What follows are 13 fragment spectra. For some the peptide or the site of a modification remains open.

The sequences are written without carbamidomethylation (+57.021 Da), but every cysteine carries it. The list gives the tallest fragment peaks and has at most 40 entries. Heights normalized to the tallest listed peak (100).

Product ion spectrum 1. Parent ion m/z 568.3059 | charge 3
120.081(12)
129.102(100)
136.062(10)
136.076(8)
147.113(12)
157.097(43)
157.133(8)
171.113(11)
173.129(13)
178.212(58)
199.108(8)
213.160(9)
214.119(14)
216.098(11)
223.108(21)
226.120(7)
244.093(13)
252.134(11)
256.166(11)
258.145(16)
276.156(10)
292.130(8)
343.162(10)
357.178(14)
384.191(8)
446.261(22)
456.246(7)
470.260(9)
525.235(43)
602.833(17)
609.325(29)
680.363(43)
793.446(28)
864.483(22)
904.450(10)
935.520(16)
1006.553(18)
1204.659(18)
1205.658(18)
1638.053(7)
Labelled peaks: 147.113 = y1; 276.156 = y2; 446.261 = y4; 609.325 = y5; 680.363 = y6; 793.446 = y7; 864.483 = y8; 935.520 = y9; 1006.553 = y10; 1204.659 = y12; 602.833 = y12++; 129.102 = y1-H2O; 258.145 = y2-H2O; 214.119 = int AAA; 256.166 = int AAL; 292.130 = int AYG; 343.162 = int VNE; 136.076 = immonium Y; 1205.658 = y12 M+1
Shortlist:
1) [Acetyl]-IVNEPTAAALAYGIEK as its M+1 isotope (confidence 0.95)
PTMs: acetylation on the N-terminus; Calculated mass: 1700.8985 Da; Explained intensity: 56%; Cleavages seen: 10 of 15; Neutral mass: 1701.896 Da (M+1 peak)

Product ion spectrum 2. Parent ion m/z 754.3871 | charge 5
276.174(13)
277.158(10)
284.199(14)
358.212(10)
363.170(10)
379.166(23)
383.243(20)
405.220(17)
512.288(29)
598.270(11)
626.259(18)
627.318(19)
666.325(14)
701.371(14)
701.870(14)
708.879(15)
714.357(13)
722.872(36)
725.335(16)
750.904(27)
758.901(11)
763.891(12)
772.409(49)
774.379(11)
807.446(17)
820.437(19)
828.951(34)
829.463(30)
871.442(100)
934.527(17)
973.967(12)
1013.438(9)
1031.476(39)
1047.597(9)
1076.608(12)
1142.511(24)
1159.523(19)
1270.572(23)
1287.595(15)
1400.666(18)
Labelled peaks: no assignments
Shortlist: no confident match
Neutral mass: 3766.899 Da

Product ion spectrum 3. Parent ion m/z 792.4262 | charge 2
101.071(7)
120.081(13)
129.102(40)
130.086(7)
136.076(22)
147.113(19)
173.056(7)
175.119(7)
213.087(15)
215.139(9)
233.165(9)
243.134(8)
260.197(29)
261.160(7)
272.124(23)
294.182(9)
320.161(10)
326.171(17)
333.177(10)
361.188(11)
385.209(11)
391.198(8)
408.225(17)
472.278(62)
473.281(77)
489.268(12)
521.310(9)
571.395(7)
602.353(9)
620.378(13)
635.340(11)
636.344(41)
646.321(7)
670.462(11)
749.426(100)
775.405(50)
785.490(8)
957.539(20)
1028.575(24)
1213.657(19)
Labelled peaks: no assignments
Shortlist: no peptide assigned
Neutral mass: 1582.838 Da

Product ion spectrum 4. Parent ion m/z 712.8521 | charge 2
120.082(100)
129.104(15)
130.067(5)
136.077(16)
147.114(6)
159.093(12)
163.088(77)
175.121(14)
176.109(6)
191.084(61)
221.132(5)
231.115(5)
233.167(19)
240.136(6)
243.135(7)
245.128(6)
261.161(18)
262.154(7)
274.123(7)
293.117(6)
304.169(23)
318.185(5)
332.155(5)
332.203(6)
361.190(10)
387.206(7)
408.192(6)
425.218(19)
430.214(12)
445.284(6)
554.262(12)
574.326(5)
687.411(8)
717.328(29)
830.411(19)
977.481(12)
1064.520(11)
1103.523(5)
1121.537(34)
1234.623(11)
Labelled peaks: 175.121 = y1; 262.154 = y2; 425.218 = y3; 554.262 = y4; 717.328 = y5; 830.411 = y6; 977.481 = y7; 1064.520 = y8; 1121.537 = y9; 1234.623 = y10; 245.128 = y2-NH3; 408.192 = y3-NH3; 1103.523 = y9-H2O; 332.203 = a3; 233.167 = int FL-CO; 261.161 = int FL; 293.117 = int YE; 120.082 = immonium F; 136.077 = immonium Y
Shortlist:
1) [Acetyl]-FLGSFLYEYSR as its M+1 isotope (confidence 0.99)
PTMs: acetylation on the N-terminus; Calculated mass: 1422.6820 Da; Explained intensity: 54%; Cleavages seen: 10 of 10; Neutral mass: 1423.690 Da (M+1 peak)

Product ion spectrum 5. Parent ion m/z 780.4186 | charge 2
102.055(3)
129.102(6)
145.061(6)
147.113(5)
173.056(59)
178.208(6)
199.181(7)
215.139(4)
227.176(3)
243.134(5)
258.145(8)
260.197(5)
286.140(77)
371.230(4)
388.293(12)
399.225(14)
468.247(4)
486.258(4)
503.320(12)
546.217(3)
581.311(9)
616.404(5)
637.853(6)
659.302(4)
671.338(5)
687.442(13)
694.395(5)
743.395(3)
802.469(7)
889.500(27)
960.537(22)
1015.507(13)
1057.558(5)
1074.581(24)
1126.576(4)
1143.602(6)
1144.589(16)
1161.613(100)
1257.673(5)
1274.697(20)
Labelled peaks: 147.113 = y1; 260.197 = y2; 388.293 = y3; 503.320 = y4; 616.404 = y5; 687.442 = y6; 802.469 = y7; 889.500 = y8; 960.537 = y9; 1074.581 = y10; 1161.613 = y11; 581.311 = y11++; 1274.697 = y12; 637.853 = y12++; 694.395 = y13++; 129.102 = y1-H2O; 1057.558 = y10-NH3; 1143.602 = y11-H2O; 1144.589 = y11-NH3; 1257.673 = y12-NH3; 199.181 = int LI-CO; 227.176 = int LI; 102.055 = immonium E
Shortlist:
1) [Acetyl]-ELISNASDAIDKLK as its M+1 isotope (confidence 0.99)
PTMs: acetylation on the N-terminus; Calculated mass: 1557.8250 Da; Explained intensity: 59%; Cleavages seen: 13 of 13; Neutral mass: 1558.823 Da (M+1 peak)

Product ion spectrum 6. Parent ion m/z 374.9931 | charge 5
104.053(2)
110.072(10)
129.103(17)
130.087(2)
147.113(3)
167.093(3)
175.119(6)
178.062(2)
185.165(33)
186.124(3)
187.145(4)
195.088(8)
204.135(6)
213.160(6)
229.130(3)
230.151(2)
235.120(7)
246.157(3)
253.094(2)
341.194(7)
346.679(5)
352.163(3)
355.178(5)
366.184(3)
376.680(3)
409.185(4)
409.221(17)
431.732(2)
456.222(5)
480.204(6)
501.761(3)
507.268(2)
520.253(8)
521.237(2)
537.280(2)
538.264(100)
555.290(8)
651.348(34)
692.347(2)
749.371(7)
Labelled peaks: 147.113 = y1; 204.135 = y2; 341.194 = y3; 456.222 = y4; 555.290 = y5; 692.347 = y6; 346.679 = y6++; 749.371 = y7; 431.732 = y8++; 129.103 = y1-H2O; 130.087 = y1-NH3; 186.124 = y2-H2O; 537.280 = y5-H2O; 538.264 = y5-NH3; 366.184 = y7-H2O++; 501.761 = y10-H2O++; 167.093 = int GH-CO; 195.088 = int GH; 235.120 = int PH; 253.094 = int DH; 352.163 = int HVD; 409.185 = int GHVD; 409.221 = int TIGH; 480.204 = int PHMN; 104.053 = immonium M; 110.072 = immonium H
Shortlist:
1) [Acetyl]-TKPHMNVGTIGHVDHGK as its M+1 isotope (confidence 0.75)
2) [Acetyl]-TKPHMN[Deamidated]VGTIGHVDHGK (confidence 0.25)
Deamidation and a 13C precursor both add about 1 Da.
Neutral mass: 1869.929 Da (M+1 peak)

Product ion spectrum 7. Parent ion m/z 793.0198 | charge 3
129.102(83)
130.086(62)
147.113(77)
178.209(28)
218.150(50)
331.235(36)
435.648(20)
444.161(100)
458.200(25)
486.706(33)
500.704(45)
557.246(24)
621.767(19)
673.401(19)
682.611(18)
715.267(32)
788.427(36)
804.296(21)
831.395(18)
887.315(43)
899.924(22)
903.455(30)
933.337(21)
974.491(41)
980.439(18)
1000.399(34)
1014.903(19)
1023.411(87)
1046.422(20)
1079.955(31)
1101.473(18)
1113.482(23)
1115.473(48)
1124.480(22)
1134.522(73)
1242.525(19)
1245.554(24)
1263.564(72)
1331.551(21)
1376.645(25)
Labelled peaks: 147.113 = y1; 218.150 = y2; 331.235 = y3; 673.401 = y6; 788.427 = y7; 903.455 = y8; 974.491 = y9; 1134.522 = y10; 1263.564 = y11; 1376.645 = y12; 831.395 = y15++; 899.924 = y16++; 1124.480 = y19++; 715.267 = b5; 887.315 = b7; 444.161 = b7++; 1000.399 = b8; 500.704 = b8++; 1113.482 = b9; 557.246 = b9++; 1242.525 = b10; 621.767 = b10++; 1023.411 = b17++; 1079.955 = b18++; 1115.473 = b19++; 129.102 = y1-H2O; 130.086 = y1-NH3; 1245.554 = y11-H2O; 435.648 = b7-NH3++; 1014.903 = b17-NH3++; 458.200 = int ADDR
Shortlist:
1) KECCHGDLLECADDRADLAK as its M+1 isotope (confidence 0.99)
PTMs: only the fixed ones; Calculated mass: 2375.0304 Da; Explained intensity: 86%; Cleavages seen: 14 of 19; Neutral mass: 2376.038 Da (M+1 peak)

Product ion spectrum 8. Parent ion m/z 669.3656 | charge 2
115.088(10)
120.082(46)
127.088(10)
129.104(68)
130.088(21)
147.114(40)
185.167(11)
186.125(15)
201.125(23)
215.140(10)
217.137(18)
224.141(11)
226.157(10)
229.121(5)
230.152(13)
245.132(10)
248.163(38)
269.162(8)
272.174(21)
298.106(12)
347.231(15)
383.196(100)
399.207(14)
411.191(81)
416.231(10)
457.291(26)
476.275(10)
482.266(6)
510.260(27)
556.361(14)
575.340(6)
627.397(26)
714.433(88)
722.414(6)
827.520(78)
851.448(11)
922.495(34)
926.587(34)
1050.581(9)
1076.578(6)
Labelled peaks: 147.114 = y1; 248.163 = y2; 347.231 = y3; 476.275 = y4; 575.340 = y5; 722.414 = y6; 851.448 = y7; 922.495 = y8; 1050.581 = y9; 129.104 = y1-H2O; 130.088 = y1-NH3; 230.152 = y2-H2O; 120.082 = immonium F
Shortlist:
1) [Acetyl]-FPKAEFVEVTK as its M+1 isotope (confidence 0.99)
PTMs: acetylation on the N-terminus; Calculated mass: 1335.7075 Da; Explained intensity: 32%; Cleavages seen: 9 of 10; Neutral mass: 1336.717 Da (M+1 peak)

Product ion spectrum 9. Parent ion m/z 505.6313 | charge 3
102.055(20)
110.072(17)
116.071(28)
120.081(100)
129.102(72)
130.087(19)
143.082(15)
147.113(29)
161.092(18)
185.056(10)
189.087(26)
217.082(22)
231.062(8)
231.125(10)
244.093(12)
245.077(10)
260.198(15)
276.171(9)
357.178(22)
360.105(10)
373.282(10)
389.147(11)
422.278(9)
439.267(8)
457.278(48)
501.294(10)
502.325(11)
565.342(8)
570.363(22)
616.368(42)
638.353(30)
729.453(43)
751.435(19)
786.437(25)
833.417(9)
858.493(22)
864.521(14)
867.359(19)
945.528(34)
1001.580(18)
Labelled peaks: 147.113 = y1; 260.198 = y2; 373.282 = y3; 502.325 = y4; 616.368 = y5; 729.453 = y6; 858.493 = y7; 945.528 = y8; 457.278 = b4; 570.363 = b5; 786.437 = b7; 129.102 = y1-H2O; 130.087 = y1-NH3; 120.081 = b2-H2O++; 439.267 = b4-H2O; 189.087 = int SE-CO; 217.082 = int SE; 244.093 = int NQ[Deamidated]; 357.178 = int ELN; 102.055 = immonium E
Shortlist:
1) KQSILSELNQ[Deamidated]LLK (confidence 0.80)
2) KQSILSELN[Deamidated]QLLK (confidence 0.20)
Same sequence; the site is what is uncertain.
Neutral mass: 1513.872 Da

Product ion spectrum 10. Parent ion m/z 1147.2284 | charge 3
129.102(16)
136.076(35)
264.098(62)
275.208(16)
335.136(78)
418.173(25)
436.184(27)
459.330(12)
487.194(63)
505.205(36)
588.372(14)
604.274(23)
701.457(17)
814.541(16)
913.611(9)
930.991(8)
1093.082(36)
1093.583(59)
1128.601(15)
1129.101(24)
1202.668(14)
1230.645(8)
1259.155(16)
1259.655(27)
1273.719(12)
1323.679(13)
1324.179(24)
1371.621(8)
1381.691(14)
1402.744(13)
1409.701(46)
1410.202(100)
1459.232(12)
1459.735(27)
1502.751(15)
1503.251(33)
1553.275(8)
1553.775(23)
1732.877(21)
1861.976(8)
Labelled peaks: 275.208 = y2; 459.330 = y4; 588.372 = y5; 701.457 = y6; 814.541 = y7; 913.611 = y8; 1273.719 = y11; 1732.877 = y15; 930.991 = y16++; 1093.082 = y19++; 1128.601 = y20++; 1230.645 = y22++; 1259.155 = y23++; 1323.679 = y24++; 1409.701 = y26++; 1459.232 = y27++; 1502.751 = y28++; 1553.275 = y29++; 129.102 = y1-H2O; 136.076 = immonium Y; 1093.583 = y19++ M+1; 1129.101 = y20++ M+1; 1259.655 = y23++ M+1; 1324.179 = y24++ M+1; 1410.202 = y26++ M+1; 1459.735 = y27++ M+1; 1503.251 = y28++ M+1; 1553.775 = y29++ M+1
Shortlist:
1) [Acetyl]-GYATSVGDEGGFAPNLKSNEEACEVIIEAIKK as its M+1 isotope (confidence 0.95)
PTMs: acetylation on the N-terminus; Calculated mass: 3437.6661 Da; Explained intensity: 64%; Cleavages seen: 18 of 31; Neutral mass: 3438.663 Da (M+1 peak)

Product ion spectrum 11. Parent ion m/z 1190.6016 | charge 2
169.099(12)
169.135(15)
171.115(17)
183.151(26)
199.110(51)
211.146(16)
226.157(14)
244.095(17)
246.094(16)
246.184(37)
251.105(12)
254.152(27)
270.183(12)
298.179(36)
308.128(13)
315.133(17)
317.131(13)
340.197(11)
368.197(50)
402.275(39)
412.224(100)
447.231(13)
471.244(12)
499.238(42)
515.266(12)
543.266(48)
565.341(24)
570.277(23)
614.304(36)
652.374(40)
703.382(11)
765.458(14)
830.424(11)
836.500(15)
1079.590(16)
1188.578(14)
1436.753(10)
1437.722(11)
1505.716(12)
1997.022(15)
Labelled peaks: no assignments
Shortlist: unassigned
Neutral mass: 2379.189 Da

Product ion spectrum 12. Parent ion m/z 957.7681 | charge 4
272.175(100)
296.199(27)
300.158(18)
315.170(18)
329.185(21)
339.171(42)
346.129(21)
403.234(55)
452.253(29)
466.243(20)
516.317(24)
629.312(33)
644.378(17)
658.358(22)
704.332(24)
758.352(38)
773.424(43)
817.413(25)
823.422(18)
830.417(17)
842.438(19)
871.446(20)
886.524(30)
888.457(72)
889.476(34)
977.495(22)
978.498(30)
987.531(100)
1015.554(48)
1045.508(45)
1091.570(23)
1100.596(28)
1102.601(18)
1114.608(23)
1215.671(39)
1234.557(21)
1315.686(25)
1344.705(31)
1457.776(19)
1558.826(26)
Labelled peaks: no assignments
Shortlist: unidentified
Neutral mass: 3827.043 Da

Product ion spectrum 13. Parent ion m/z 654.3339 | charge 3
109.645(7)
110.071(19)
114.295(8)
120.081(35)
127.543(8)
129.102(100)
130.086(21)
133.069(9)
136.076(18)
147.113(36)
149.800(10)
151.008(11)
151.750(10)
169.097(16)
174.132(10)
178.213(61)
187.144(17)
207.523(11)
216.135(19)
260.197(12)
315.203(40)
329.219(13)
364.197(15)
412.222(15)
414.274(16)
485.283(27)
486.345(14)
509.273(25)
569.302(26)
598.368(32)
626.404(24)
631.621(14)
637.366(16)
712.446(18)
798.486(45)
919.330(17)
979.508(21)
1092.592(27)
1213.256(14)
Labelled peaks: no assignments
Shortlist: none found
Neutral mass: 1959.980 Da

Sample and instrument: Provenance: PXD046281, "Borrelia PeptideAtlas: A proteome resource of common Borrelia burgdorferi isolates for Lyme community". Organism(s): Borreliella burgdorferi. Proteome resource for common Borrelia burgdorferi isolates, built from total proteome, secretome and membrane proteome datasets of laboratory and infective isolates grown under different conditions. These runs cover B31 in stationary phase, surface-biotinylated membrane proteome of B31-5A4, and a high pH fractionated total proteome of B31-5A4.